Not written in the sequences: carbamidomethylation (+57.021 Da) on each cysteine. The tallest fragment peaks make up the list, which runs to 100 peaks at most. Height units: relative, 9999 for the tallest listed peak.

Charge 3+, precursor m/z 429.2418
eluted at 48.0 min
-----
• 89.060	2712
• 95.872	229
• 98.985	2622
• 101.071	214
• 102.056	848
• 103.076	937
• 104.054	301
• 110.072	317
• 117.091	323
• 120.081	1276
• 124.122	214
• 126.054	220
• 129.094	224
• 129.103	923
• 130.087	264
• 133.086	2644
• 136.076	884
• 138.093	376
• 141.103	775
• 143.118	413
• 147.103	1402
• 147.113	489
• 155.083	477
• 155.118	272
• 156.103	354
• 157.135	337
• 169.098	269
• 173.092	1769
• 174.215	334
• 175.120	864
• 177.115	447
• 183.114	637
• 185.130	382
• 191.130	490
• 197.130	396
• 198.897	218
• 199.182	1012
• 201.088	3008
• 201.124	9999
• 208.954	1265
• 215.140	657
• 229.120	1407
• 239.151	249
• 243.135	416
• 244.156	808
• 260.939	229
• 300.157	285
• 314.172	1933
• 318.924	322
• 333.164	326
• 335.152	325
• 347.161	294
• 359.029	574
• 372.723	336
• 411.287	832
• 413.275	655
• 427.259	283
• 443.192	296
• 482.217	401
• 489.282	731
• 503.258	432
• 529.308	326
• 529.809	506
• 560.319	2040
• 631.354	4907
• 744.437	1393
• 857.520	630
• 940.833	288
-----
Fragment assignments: 147.113 [y1 +K], 489.282 [y4 +GRE], 560.319 [y5 +A], 631.354 [y6 +A], 744.437 [y7 +I], 372.723 [y7++], 857.520 [y8 +L], 529.308 [y10++ +AE], 229.120 [b2 +DL], 300.157 [b3 +A], 129.103 [y1-H2O], 130.087 [y1-NH3], 201.124 [a2], 314.172 [internal LAE], 427.259 [internal LAEL], 102.056 [imm(E)]
Peptide candidates:
1. DLAELIAAGREK [confident]
Mods: none
Formula: C55H96N16O19
Monoisotopic mass: 1284.7038 Da
Precursor mass error: -0.2 ppm
Explained intensity: 43%
Backbone bonds with an ion: 8 of 11
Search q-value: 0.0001

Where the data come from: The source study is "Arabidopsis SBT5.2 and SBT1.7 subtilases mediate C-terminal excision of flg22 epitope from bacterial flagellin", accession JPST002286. Digest: trypsin. Precursors were fragmented using HCD; instrument: Q Exactive.